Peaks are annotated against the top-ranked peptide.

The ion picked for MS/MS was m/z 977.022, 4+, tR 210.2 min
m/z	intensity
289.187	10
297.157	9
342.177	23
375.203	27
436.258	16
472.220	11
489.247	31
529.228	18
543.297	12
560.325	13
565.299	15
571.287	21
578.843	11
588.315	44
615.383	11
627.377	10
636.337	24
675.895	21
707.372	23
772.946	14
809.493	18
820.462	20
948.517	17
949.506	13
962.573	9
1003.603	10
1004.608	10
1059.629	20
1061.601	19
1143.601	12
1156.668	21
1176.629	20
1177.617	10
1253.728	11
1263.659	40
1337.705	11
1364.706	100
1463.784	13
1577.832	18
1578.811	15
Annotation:
962.57 y10
1059.63 y11
1156.67 y12
578.84 y12^2+
1253.73 y13
627.38 y13^2+
675.90 y14^2+
772.95 y16^2+
Possible identities:
- ALEQ[Deamidated]QASTPPPPPPPPLLPGSSAEPPPPPPPPPLPSVGAK (0.25)
- ALEQQ[Deamidated]ASTPPPPPPPPLLPGSSAEPPPPPPPPPLPSVGAK (0.25)
- ALEQQASTPPPPPPPPLLPGSSAEPPPPPPPPPLPSVGAK isolated at M+1 (0.10)

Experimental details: The sample was obtained from Homo sapiens. Enzymatic digestion was performed using trypsin. Fragmentation | HCD.